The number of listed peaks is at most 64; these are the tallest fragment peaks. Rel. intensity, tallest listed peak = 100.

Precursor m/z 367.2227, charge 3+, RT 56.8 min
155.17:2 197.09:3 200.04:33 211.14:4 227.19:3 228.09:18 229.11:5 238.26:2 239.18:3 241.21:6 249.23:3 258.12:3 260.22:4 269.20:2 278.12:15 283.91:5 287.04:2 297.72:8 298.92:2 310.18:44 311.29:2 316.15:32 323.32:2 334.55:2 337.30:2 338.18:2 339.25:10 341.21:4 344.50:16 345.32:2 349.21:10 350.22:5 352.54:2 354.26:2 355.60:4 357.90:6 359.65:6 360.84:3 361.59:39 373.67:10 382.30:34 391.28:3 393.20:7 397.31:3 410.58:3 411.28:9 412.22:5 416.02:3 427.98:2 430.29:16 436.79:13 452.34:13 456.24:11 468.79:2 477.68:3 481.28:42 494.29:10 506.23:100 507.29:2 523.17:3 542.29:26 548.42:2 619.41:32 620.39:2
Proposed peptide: KGPVVIDFPK
Certainty: 85%
Modified residues: none
Monoisotopic mass: 1098.6437 Da
Matched intensity: 44%
Bonds covered: 4 of 9
Source protein: Acetolactate synthase (ilvB, A0A0H3K9N7)
Position in protein: 184-193
Protein's organism: Staphylococcus aureus
Observed mass: 1098.646 Da
Residues whose order the peaks leave open: K1-V4, F8-K10
Annotation:
310.18  y5(2+)
361.59  prec-18(3+)
382.30  b4
391.28  y3
481.28  b5
506.23  y4
507.29  y4 M+1
619.41  y5
620.39  y5 M+1

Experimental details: The sample analysed here came from Staphylococcus aureus subsp. aureus str. Newman. Sample conditions: strain: Newman; material: cells; medium: chemically defined medium without methionine; treatment: methionine addition after methionine deprivation; dose: 10 mM methionine; time: 60 min after methionine addition; method: Orbitrap Elite, label-free. Enzymatic digestion was performed using trypsin. Fragmentation by CID. Low-resolution MS/MS; allow 0.5 m/z on fragment masses.